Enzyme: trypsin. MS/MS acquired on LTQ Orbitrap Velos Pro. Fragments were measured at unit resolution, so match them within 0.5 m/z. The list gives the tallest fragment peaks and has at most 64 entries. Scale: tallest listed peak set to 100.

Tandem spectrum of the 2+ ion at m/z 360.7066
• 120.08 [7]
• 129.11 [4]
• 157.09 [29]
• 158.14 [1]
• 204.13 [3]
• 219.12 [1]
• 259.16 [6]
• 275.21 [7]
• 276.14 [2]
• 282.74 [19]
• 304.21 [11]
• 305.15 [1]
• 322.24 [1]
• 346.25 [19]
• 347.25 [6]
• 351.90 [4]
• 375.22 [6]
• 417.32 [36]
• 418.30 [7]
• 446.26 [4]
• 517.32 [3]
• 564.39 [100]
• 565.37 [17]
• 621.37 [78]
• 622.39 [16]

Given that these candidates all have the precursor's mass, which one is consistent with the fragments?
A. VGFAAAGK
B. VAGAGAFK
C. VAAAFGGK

A
Matched ions (b and y): 12 for A, 2 for B and 4 for C.

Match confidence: firm, 99%
Peak identities: 120.08 is Imm-F | 157.09 is b2 | 204.13 is y2 | 275.21 is y3 | 282.74 is y6^2 | 304.21 is b3 | 346.25 is y4 | 351.90 is prec-18^2 | 375.22 is b4 | 417.32 is y5 | 446.26 is b5 | 517.32 is b6 | 564.39 is y6 | 565.37 is y6 iso1 | 621.37 is y7 | 622.39 is y7 iso1